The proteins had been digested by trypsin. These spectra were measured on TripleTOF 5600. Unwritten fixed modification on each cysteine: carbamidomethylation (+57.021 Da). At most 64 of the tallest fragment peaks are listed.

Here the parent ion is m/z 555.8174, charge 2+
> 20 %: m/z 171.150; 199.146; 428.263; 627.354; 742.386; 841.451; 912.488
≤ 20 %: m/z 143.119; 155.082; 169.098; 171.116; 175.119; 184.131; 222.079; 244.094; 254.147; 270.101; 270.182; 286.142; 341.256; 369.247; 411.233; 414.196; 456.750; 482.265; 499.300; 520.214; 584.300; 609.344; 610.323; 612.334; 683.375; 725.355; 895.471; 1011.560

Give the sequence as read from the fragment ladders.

The precursor appears at m/z 555.8174 with charge 2+; its neutral mass is 1109.620 Da.

y series, reading in from the C-terminus, initial value water plus a proton (19.018):
y1 175.119: +156.101 = R
y? 428.263: +253.144 = a gap consistent with P + R
y? 499.300: +71.037 = A
y? 627.354: +128.054 = Q
y? 742.386: +115.032 = D
y? 841.451: +99.065 = V
y? 912.488: +71.037 = A
y? 1011.560: +99.072 = V
Mass difference, last y ion to MH+: 99.07 = V

b ions: N-terminus first, starting mass one proton (1.007):
b2 199.146: +198.139 = a mass that would fit V + V
b3 270.182: +71.036 = A
b4 369.247: +99.065 = V
b6 612.334: +243.087 = a gap consistent with D + Q, or E + N, or G + W
b7 683.375: +71.041 = A

That gives VVAVDQA<gap 253.144>R; these steps do not settle the rest.

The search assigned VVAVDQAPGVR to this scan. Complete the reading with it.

- PGV: calculated 253.143, observed 253.144
The peptide's calculated mass is 1109.619 Da.

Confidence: near certain
Identified fragments:
155.082 → int. PG
169.098 → int. AP
171.150 → a_2
175.119 → y_1
199.146 → b_2
244.094 → int. DQ
270.182 → b_3
286.142 → int. AVD
341.256 → a_4
369.247 → b_4
411.233 → y_4-NH3
414.196 → int. AVDQ
428.263 → y_4
456.750 → y_9²⁺
482.265 → y_5-NH3
499.300 → y_5
610.323 → y_6-NH3
612.334 → b_6
627.354 → y_6
683.375 → b_7
725.355 → y_7-NH3
742.386 → y_7
841.451 → y_8
895.471 → y_9-NH3
912.488 → y_9
1011.560 → y_10